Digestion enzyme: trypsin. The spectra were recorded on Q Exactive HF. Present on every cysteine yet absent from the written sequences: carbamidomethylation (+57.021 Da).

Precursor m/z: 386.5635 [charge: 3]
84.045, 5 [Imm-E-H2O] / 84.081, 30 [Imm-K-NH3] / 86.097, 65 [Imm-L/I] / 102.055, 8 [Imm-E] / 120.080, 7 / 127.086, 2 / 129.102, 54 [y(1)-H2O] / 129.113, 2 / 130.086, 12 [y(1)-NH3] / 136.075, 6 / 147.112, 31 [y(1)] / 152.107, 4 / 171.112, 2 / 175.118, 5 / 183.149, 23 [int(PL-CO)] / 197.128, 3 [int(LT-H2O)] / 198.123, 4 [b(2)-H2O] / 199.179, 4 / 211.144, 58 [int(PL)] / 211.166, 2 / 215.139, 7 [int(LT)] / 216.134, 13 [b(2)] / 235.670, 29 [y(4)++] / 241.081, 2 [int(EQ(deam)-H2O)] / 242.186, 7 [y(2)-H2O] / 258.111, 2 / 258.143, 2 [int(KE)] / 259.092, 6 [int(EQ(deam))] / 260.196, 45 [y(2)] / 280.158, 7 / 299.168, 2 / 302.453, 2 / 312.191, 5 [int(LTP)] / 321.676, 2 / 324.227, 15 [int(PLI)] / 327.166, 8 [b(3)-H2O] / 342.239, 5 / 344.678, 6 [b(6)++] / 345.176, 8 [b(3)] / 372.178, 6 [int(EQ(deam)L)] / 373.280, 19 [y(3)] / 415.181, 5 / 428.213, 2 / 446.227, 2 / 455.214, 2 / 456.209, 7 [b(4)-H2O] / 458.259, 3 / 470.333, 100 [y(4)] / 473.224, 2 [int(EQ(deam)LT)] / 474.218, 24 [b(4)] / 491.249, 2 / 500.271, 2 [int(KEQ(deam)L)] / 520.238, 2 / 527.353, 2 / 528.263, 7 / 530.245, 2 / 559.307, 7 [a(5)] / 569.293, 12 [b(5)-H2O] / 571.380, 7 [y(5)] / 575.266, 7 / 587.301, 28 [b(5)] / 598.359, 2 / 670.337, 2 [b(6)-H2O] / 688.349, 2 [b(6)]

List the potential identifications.
SKEQ(deam)LTPLIK - confident

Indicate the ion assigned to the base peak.
The signal at m/z 470.333 is annotated y(4): the last 4 residues (PLIK), charge 1+.